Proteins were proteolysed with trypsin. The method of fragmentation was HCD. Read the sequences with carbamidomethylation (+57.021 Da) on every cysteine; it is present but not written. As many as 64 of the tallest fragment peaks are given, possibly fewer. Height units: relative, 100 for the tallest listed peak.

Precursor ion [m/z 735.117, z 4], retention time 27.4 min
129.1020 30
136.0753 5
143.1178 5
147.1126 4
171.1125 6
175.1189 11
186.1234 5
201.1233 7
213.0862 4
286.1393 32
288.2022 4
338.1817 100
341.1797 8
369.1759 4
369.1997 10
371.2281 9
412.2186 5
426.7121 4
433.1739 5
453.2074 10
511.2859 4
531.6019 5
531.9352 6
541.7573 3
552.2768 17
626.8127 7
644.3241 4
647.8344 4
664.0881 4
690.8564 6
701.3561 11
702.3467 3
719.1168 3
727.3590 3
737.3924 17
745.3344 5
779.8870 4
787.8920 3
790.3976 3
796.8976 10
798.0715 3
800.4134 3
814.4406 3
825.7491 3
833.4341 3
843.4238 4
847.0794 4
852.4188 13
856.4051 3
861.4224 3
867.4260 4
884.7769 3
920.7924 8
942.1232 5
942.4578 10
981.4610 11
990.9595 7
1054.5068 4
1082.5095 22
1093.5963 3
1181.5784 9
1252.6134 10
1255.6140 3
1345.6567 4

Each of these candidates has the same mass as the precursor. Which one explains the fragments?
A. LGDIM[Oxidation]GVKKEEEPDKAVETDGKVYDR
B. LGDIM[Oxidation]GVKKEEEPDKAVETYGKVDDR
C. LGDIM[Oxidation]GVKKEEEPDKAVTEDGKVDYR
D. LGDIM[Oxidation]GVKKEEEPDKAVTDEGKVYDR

C, i.e. LGDIM[Oxidation]GVKKEEEPDKAVTEDGKVDYR. Matched b and y ions stand at 26 for A, 22 for B, 29 for C and 25 for D.

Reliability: very high, 99%
Ions assigned: y1 175.12, y2 338.18, y3 453.21, y4 552.28, y6 737.39, y6^2 369.20, y7 852.42, y7^2 426.71, y8 981.46, y9 1082.51, y9^2 541.76, y10 1181.58, y11 1252.61, y11^2 626.81, y12^2 690.86, y14^2 796.90, y14^3 531.60, y15^2 861.42, y18^2 1054.51, y21^3 798.07, y22^3 847.08, y23^3 884.78, y25^3 942.12, b2 171.11, b3 286.14, b7 702.35, b12 1345.66, b15^2 843.42, b24^3 867.43, y14-H2O^2 787.89, a2 143.12, precursor-CH4SO^4 719.12, int. GK 186.12, int. VT 201.12, int. PD 213.09, int. PDK 341.18, int. PDKA 412.22, int. GDIM[Oxidation] 433.17, int. PDKAV 511.29, imm(Y) 136.08, y14^3 13C 531.94, y25^3 13C 942.46